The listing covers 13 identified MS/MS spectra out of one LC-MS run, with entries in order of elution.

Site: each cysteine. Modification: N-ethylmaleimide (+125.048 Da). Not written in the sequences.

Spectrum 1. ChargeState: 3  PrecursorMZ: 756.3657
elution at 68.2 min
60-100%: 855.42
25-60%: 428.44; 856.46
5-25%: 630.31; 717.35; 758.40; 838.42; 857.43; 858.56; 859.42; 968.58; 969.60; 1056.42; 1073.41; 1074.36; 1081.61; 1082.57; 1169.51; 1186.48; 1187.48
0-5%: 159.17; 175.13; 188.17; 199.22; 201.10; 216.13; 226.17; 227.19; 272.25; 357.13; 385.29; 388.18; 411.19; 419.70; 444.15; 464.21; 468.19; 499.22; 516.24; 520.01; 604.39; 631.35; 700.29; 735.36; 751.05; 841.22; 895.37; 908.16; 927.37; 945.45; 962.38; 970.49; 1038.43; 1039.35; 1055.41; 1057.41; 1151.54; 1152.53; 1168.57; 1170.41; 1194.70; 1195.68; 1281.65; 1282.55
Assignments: 175.13 is y1 +R; 388.18 is y3 +VN; 630.31 is y5 +NQ; 758.40 is y6 +Q; 855.42 is y7 +P; 428.44 is y7++; 968.58 is y8 +I; 1081.61 is y9 +I; 1194.70 is y10 +I; 216.13 is b2 +NT; 717.35 is b7; 945.45 is b8 +C; 1073.41 is b9 +Q; 1186.48 is b10 +I; 838.42 is y7-NH3; 700.29 is b7-NH3; 927.37 is b8-H2O; 1055.41 is b9-H2O; 1056.42 is b9-NH3; 1282.55 is b11-NH3; 188.17 is a2; 631.35 is y5 iso1; 856.46 is y7 iso1; 1057.41 is b9-NH3 iso1; 1074.36 is b9 iso1; 1082.57 is y9 iso1; 1187.48 is b10 iso1
Potential peptides: {"NTNDANSCQIIIPQNQVNR": "near certain"}
Modified residues: only the fixed ones | Backbone bonds with an ion: 11 of 18 | Order not fixed by the main ion series: N1-T2, N3-S7, N15-Q16, V17-N18

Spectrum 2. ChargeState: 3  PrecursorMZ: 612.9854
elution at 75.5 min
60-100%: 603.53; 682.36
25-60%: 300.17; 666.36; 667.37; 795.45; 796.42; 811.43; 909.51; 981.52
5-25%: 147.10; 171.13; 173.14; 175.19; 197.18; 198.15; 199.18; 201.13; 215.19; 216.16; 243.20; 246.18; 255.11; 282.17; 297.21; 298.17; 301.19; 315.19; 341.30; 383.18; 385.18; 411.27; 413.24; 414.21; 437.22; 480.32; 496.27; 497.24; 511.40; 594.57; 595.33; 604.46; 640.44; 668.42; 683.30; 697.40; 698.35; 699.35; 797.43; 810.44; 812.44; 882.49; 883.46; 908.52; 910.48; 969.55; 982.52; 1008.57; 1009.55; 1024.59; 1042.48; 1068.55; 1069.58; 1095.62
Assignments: 147.10 is y1 +K; 246.18 is y2 +V; 480.32 is y4 +YA; 595.33 is y5 +D; 682.36 is y6 +S; 795.45 is y7 +I; 882.49 is y8 +S; 969.55 is y9 +S; 341.30 is b3 +KVI; 171.13 is b3++; 511.40 is b5 +GI; 640.44 is b6 +E; 1042.48 is b9 +CSS; 796.42 is b14++; 300.17 is y3-NH3; 683.30 is y6 iso1; 883.46 is y8 iso1
Potential peptides: {"KVIGIECSSISDYAVK": "near certain"}
Modified residues: only the fixed ones | Backbone bonds with an ion: 11 of 15 | Order not fixed by the main ion series: K1-I3, G4-I5, Y13-A14

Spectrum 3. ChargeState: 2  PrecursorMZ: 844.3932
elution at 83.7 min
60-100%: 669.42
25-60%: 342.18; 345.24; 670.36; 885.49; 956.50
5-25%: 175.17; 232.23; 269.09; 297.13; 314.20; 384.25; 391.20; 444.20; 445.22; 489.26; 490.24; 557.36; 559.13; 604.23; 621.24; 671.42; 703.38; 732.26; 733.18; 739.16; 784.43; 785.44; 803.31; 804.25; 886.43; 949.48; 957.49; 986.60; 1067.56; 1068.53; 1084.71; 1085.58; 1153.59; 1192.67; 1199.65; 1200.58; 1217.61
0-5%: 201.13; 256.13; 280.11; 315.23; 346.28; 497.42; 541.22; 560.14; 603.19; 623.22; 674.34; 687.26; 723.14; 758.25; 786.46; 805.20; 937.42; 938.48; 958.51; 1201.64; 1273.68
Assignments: 175.17 is y1 +R; 232.23 is y2 +G; 345.24 is y3 +L; 669.42 is y6 +PNI; 784.43 is y7 +D; 885.49 is y8 +T; 956.50 is y9 +A; 1084.71 is y10 +Q; 1199.65 is y11 +D; 342.18 is b2 +CL; 489.26 is b3 +M(ox); 604.23 is b4 +D; 732.26 is b5 +Q; 803.31 is b6 +A; 938.48 is y9-H2O; 1067.56 is y10-NH3; 201.13 is a1; 314.20 is a2; 490.24 is b3 iso1; 670.36 is y6 iso1; 733.18 is b5 iso1; 785.44 is y7 iso1; 804.25 is b6 iso1; 886.43 is y8 iso1; 957.49 is y9 iso1; 1085.58 is y10 iso1; 1200.58 is y11 iso1
Potential peptides: {"CLM(ox)DQATDPNILGR": "near certain"}
Modified residues: oxidation on M3 | Backbone bonds with an ion: 10 of 13 | Taxon: Homo sapiens | Order not fixed by the main ion series: C1-L2, P9-I11

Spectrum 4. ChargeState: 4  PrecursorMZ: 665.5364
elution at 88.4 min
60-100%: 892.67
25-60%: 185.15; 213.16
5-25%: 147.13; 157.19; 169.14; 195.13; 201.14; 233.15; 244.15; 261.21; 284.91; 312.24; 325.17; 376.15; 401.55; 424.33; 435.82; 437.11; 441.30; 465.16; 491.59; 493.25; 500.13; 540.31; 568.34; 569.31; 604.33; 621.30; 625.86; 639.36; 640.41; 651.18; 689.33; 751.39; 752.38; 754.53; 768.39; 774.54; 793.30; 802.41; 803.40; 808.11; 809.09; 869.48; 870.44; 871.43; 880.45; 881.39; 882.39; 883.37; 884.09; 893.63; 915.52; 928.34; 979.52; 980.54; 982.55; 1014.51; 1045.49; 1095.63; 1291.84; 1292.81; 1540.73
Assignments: 312.24 is y2 +HR; 441.30 is y3 +E; 604.33 is y4 +Y; 751.39 is y5 +F; 376.15 is y5++; 880.45 is y6 +E; 979.52 is y7 +V; 808.11 is y11++; 261.21 is b2 +M(ox)I; 1045.49 is b9; 424.33 is y3-NH3; 233.15 is a2; 752.38 is y5 iso1; 881.39 is y6 iso1
Potential peptides: {"M(ox)ITEHTSNDPYCFVEFYEHR": "very likely"}
Modified residues: oxidation on M1 | Backbone bonds with an ion: 8 of 19 | Order not fixed by the main ion series: M1-I2, T3-D9, P10-F13, H19-R20

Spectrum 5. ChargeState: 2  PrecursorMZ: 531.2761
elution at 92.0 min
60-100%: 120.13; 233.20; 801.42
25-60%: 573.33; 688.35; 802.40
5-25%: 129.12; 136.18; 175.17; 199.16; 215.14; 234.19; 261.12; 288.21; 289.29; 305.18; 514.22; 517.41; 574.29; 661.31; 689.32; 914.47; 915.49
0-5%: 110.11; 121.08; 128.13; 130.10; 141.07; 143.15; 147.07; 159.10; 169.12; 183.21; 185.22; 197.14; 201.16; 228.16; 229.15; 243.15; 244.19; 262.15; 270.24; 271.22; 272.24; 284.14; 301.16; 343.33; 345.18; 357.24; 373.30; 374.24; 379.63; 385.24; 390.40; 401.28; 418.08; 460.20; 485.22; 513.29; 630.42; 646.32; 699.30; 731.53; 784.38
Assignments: 175.17 is y1 +R; 288.21 is y2 +I; 345.18 is y3 +G; 573.33 is y4 +C; 688.35 is y5 +D; 801.42 is y6 +L; 914.47 is y7 +L; 261.12 is b2 +FL; 374.24 is b3 +L; 270.24 is y2-H2O; 271.22 is y2-NH3; 784.38 is y6-NH3; 243.15 is b2-H2O; 699.30 is b5-H2O; 233.20 is a2; 574.29 is y4 iso1; 689.32 is y5 iso1; 802.40 is y6 iso1; 915.49 is y7 iso1
Potential peptides: {"FLLDCGIR": "near certain"}
Modified residues: only the fixed ones | Backbone bonds with an ion: 7 of 7 | Taxon: Homo sapiens | Order not fixed by the main ion series: none

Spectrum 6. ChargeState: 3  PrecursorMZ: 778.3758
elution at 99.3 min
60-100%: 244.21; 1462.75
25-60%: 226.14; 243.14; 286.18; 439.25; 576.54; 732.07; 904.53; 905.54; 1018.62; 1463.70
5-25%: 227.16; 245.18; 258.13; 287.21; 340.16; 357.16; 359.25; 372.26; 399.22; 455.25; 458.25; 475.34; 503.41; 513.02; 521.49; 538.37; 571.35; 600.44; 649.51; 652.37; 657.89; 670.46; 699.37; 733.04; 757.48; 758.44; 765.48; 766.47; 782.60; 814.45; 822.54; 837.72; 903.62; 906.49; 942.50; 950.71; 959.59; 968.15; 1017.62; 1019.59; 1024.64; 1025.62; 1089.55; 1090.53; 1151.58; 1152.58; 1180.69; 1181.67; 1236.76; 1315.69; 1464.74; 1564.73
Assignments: 244.21 is y2 +PK; 372.26 is y3 +K; 600.44 is y4 +C; 699.37 is y5 +V; 814.45 is y6 +D; 942.50 is y7 +Q; 1089.55 is y8 +F; 1236.76 is y9 +F; 1462.75 is y11 +PE; 732.07 is y11++; 782.60 is y12++ +T; 903.62 is y14++ +NQ; 968.15 is y15++ +E; 1024.64 is y16++ +L; 286.18 is b3 +DGL; 399.22 is b4 +L; 226.14 is y2-H2O; 258.13 is a3; 1090.53 is y8 iso1; 1463.70 is y11 iso1
Potential peptides: {"DGLLENQTPEFFQDVCKPK": "near certain"}
Modified residues: only the fixed ones | Backbone bonds with an ion: 13 of 18 | Taxon: Homo sapiens | Order not fixed by the main ion series: D1-L3, N6-Q7, P9-E10, P18-K19

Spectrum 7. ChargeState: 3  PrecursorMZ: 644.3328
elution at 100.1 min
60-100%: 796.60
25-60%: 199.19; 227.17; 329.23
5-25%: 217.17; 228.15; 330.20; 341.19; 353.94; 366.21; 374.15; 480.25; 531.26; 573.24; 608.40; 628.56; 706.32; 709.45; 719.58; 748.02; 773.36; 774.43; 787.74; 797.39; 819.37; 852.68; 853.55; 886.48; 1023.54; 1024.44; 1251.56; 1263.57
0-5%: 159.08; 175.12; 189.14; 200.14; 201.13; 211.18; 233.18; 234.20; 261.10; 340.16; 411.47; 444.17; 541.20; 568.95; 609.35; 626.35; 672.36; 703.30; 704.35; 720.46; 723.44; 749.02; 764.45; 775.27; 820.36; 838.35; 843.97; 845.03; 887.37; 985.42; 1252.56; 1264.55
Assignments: 175.12 is y1 +R; 329.23 is y3 +GP; 444.17 is y4 +D; 573.24 is y5 +E; 672.36 is y6 +V; 773.36 is y7 +T; 886.48 is y8 +L; 1023.54 is y9 +H; 1251.56 is y10 +C; 626.35 is y10++; 480.25 is y11+++ +W; 748.02 is y12++ +G; 796.60 is y13++ +P; 852.68 is y14++ +L; 227.17 is b2 +LL; 340.16 is b3 +L; 199.19 is a2; 159.08 is Imm-W; 774.43 is y7 iso1; 887.37 is y8 iso1; 1024.44 is y9 iso1; 1252.56 is y10 iso1
Potential peptides: {"LLLPGWCHLTVEDGPR": "near certain"}
Modified residues: only the fixed ones | Backbone bonds with an ion: 13 of 15 | Order not fixed by the main ion series: G14-P15

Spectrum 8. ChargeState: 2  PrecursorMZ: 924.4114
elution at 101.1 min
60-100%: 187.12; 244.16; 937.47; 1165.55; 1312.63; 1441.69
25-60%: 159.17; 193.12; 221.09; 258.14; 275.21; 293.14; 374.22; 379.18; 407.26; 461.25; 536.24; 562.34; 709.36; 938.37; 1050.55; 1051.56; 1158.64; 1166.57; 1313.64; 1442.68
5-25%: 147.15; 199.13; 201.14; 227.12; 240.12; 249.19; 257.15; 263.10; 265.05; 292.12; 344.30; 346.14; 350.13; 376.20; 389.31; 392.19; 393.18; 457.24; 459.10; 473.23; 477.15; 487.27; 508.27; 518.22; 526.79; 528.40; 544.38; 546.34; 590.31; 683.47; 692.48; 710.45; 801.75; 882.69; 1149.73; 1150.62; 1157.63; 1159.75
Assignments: 147.15 is y1 +K; 275.21 is y2 +Q; 374.22 is y3 +V; 461.25 is y4 +S; 562.34 is y5 +T; 709.36 is y6 +F; 937.47 is y7 +C; 1050.55 is y8 +I; 1165.55 is y9 +D; 1312.63 is y10 +F; 1441.69 is y11 +E; 187.12 is b2 +DA; 244.16 is b3 +G; 407.26 is b4 +Y; 536.24 is b5 +E; 257.15 is y2-H2O; 258.14 is y2-NH3; 544.38 is y5-H2O; 692.48 is y6-NH3; 227.12 is b3-NH3; 389.31 is b4-H2O; 518.22 is b5-H2O; 159.17 is a2; 379.18 is a4; 508.27 is a5; 938.37 is y7 iso1; 1051.56 is y8 iso1; 1166.57 is y9 iso1; 1313.64 is y10 iso1; 1442.68 is y11 iso1
Potential peptides: {"DAGYEFDICFTSVQK": "near certain"}
Modified residues: only the fixed ones | Backbone bonds with an ion: 13 of 14 | Order not fixed by the main ion series: D1-A2

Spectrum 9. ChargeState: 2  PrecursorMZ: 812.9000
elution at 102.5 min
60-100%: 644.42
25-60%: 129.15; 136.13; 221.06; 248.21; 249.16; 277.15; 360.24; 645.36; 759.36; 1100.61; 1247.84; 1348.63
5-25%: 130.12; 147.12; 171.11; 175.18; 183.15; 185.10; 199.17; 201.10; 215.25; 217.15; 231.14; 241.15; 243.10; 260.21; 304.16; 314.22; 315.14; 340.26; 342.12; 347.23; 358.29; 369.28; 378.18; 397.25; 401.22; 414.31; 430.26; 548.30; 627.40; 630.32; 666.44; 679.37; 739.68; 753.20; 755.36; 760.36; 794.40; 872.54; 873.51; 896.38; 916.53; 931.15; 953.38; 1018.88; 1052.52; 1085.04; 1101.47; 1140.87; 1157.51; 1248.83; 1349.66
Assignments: 147.12 is y1 +K; 248.21 is y2 +T; 347.23 is y3 +V; 644.42 is y6 +PSL; 759.36 is y7 +D; 872.54 is y8 +L; 1100.61 is y9 +C; 1348.63 is y11 +TF; 739.68 is y12++ +E; 277.15 is b2 +FE; 378.18 is b3 +T; 753.20 is b5 +FC; 129.15 is y1-H2O; 231.14 is y2-NH3; 627.40 is y6-NH3; 360.24 is b3-H2O; 249.16 is a2; 645.36 is y6 iso1; 760.36 is y7 iso1; 1101.47 is y9 iso1; 1349.66 is y11 iso1
Potential peptides: {"FETFCLDPSLVTK": "near certain"}
Modified residues: only the fixed ones | Backbone bonds with an ion: 10 of 12 | Taxon: Homo sapiens | Order not fixed by the main ion series: P8-L10

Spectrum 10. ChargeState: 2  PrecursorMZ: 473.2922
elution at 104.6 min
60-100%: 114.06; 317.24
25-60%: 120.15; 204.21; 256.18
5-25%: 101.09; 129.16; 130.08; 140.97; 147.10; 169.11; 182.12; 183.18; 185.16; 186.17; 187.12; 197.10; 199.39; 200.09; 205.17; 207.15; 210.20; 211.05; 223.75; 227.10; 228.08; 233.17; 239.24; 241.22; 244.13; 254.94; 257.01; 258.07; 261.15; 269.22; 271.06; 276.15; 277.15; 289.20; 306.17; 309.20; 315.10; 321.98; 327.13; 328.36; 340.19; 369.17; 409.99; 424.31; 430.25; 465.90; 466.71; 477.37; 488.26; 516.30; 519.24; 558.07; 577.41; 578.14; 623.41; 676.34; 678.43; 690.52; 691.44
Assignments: 147.10 is y1 +K; 430.25 is y4 +PVS; 577.41 is y5 +F; 289.20 is y5++; 227.10 is b2 +LL; 369.17 is b4 +AA; 516.30 is b5 +F; 129.16 is y1-H2O; 120.15 is Imm-F
Potential peptides: {"LLAAFPVSK": "very likely"}
Modified residues: none | Backbone bonds with an ion: 4 of 8 | Order not fixed by the main ion series: P6-S8

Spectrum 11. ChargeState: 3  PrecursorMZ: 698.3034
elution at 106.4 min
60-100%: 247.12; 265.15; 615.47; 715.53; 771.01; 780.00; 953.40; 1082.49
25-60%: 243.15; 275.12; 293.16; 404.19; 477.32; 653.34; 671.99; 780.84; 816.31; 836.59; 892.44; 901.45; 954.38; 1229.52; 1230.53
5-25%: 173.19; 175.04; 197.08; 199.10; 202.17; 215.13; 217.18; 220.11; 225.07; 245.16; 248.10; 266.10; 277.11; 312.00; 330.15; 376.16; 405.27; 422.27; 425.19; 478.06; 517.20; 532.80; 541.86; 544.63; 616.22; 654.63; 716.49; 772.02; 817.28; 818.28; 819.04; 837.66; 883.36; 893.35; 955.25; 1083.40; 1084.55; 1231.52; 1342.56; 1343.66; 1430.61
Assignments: 175.04 is y1 +R; 425.19 is y3 +YS; 653.34 is y4 +C; 816.31 is y5 +Y; 953.40 is y6 +H; 1082.49 is y7 +E; 541.86 is y7++; 1229.52 is y8 +F; 615.47 is y8++; 1342.56 is y9 +L; 671.99 is y9++; 715.53 is y10++ +S; 780.00 is y11++ +E; 836.59 is y12++ +L; 293.16 is b2 +EY; 422.27 is b3 +E; 376.16 is b6++ +LES; 245.16 is y2-NH3; 532.80 is y7-H2O++; 275.12 is b2-H2O; 404.19 is b3-H2O; 517.20 is b4-H2O; 265.15 is a2; 477.32 is y10+++ or y6++; 405.27 is b3-H2O iso1; 817.28 is y5 iso1; 954.38 is y6 iso1; 1083.40 is y7 iso1; 1230.53 is y8 iso1; 1343.66 is y9 iso1
Potential peptides: {"EYELESLFEHYCYSR": "near certain"}
Modified residues: only the fixed ones | Backbone bonds with an ion: 12 of 14 | Taxon: Homo sapiens | Order not fixed by the main ion series: E1-Y2, Y13-S14

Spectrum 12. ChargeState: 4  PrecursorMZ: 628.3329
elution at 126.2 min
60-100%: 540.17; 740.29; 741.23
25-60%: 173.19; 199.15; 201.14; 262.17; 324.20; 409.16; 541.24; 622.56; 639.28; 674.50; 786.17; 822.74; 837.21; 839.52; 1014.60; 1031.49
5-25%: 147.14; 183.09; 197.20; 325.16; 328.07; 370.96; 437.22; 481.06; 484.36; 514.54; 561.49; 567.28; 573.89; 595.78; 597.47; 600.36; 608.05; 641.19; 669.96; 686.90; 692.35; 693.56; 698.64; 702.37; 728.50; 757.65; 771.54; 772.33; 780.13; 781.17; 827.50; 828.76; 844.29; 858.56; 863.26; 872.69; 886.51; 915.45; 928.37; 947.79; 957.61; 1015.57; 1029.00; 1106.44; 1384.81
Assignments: 147.14 is y1 +K; 262.17 is y2 +D; 409.16 is y3 +F; 540.17 is y4 +M; 639.28 is y5 +V; 740.29 is y6 +T; 839.52 is y7 +V; 863.26 is y15++; 324.20 is b3 +IPI; 437.22 is b4 +L; 600.36 is b5 +Y; 1014.60 is b9; 1384.81 is b12 +KLE; 757.65 is b13++ +E; 827.50 is b15-H2O++; 183.09 is a2; 541.24 is y4 iso1; 1015.57 is b9 iso1
Potential peptides: {"IPILYGEVEKLEESAVTVMFDK": "near certain"}
Modified residues: none | Backbone bonds with an ion: 14 of 21 | Taxon: Homo sapiens | Order not fixed by the main ion series: I1-I3, G6-E7, V8-E9, K10-E12, S14-A15

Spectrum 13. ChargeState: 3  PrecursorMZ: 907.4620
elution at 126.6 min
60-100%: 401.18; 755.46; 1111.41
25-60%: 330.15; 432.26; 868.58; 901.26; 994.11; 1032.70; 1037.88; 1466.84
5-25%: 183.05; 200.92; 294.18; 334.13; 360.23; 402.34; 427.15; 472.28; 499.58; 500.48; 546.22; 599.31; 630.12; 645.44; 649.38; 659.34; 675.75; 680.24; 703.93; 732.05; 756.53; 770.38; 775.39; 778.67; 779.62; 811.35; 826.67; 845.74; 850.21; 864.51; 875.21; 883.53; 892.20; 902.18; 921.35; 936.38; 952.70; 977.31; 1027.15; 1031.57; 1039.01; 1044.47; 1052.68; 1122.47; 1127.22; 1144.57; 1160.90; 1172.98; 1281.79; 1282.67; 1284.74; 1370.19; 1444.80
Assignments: 432.26 is y3 +QER; 755.46 is y6 +PLI; 868.58 is y7 +L; 1031.57 is y8 +Y; 1144.57 is y9 +L; 1281.79 is y10 +H; 1444.80 is y11 +Y; 901.26 is y14++ +LDQ; 994.11 is y16++ +GE; 1037.88 is y17++ +S; 1111.41 is y18++ +F; 1160.90 is y19++ +V; 183.05 is b2 +(pyro)-QA; 330.15 is b3 +F; 401.18 is b4 +A; 845.74 is b15++; 472.28 is a5; 402.34 is b4 iso1; 756.53 is y6 iso1
Potential peptides: {"(pyro)-QAFAVFSGELDQYHLYLPLIQER": "near certain"}
Modified residues: cyclisation to pyroglutamate on the N-terminus | Backbone bonds with an ion: 14 of 22 | Order not fixed by the main ion series: Q1-A2, G8-E9, L10-Q12, P18-I20, Q21-R23

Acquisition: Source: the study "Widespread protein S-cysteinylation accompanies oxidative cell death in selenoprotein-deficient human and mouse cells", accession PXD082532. The study covers Homo sapiens and Mus musculus. The study asks whether disrupting selenocysteine metabolism upstream of GPX4 drives oxidative cell death, measuring protein S-cysteinylation. PSTK-knockout human HT-1080 cells and Txnrd1-knockout mouse Pfa1 cells were treated with or without buthionine sulfoximine to deplete glutathione, in the presence of liproxstatin-1, and cysteinylated, NEM-capped and unmodified cysteines were quantified in the same run. The protease here was trypsin. Run on Orbitrap Fusion Lumos, fragmented with HCD. Fragment masses are of low resolution, good to about 0.5 m/z.